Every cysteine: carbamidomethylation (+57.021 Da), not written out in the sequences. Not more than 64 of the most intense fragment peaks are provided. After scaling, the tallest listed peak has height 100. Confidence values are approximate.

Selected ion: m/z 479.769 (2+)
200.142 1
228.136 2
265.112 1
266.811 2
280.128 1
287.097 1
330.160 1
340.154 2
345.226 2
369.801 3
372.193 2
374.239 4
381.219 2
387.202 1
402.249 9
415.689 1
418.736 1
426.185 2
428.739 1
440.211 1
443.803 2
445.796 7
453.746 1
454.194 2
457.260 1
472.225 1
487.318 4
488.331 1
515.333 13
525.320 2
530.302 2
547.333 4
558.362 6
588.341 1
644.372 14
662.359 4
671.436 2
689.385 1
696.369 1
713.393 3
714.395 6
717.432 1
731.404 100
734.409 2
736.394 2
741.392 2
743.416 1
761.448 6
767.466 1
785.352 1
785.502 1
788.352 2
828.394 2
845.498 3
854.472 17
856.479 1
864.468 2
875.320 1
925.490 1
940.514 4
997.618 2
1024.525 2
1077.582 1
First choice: NISELGGIR
Probability correct: 99%
Elemental formula: C40H71N13O14
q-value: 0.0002
Source protein: NADH dehydrogenase subunit M (SAMN05444388_101716, A0A1M5H613)
Species: Flavobacterium johnsoniae
Measured neutral mass: 957.523 Da
Matched peaks:
200.142 1 a2
228.136 2 b2
265.112 1 none
266.811 2 none
280.128 1 none
287.097 1 none
330.160 1 none
340.154 2 none
345.226 2 y3
369.801 3 none
372.193 2 none
374.239 4 none
381.219 2 none
387.202 1 none
402.249 9 y4
415.689 1 none
418.736 1 none
426.185 2 none
428.739 1 none
440.211 1 none
443.803 2 none
445.796 7 none
453.746 1 none
454.194 2 none
457.260 1 none
472.225 1 none
487.318 4 none
488.331 1 none
515.333 13 y5
525.320 2 none
530.302 2 none
547.333 4 none
558.362 6 none
588.341 1 none
644.372 14 y6
662.359 4 none
671.436 2 none
689.385 1 none
696.369 1 none
713.393 3 y7-H2O
714.395 6 none
717.432 1 none
731.404 100 y7
734.409 2 none
736.394 2 none
741.392 2 none
743.416 1 none
761.448 6 none
767.466 1 none
785.352 1 none
785.502 1 none
788.352 2 none
828.394 2 none
845.498 3 none
854.472 17 none
856.479 1 none
864.468 2 none
875.320 1 none
925.490 1 none
940.514 4 none
997.618 2 none
1024.525 2 none
1077.582 1 none

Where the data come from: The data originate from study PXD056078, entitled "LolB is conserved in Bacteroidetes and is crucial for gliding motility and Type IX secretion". The sample material stems from Flavobacterium johnsoniae. Enzymatic digestion was performed using trypsin. The spectra were recorded on timsTOF Pro.